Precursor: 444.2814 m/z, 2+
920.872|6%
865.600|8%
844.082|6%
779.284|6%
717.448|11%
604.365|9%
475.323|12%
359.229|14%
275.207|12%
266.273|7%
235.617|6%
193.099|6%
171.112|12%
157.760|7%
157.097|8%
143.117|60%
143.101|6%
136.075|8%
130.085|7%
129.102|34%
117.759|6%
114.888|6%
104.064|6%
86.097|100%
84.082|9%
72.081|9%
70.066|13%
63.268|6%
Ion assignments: 84.082 imm(K-NH3) | 86.097 imm(L/I) | 129.102 y1-H2O | 130.085 y1-NH3 | 143.117 a2 | 171.112 b2 | 275.207 y2 | 359.229 y6++ | 475.323 y4 | 604.365 y5 | 717.448 y6
Possible sequences: {"GLLESIKK": 0.99}
Modifications: none
Formula: C40H74N10O12
Error: -0.6 ppm
Bonds covered: 4 of 7
Protein's organism: Diaphorina citri
Neutral mass: 886.548 Da

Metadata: Origin (species): Diaphorina citri. Digestion of the proteins employed trypsin. These spectra were measured on Q Exactive.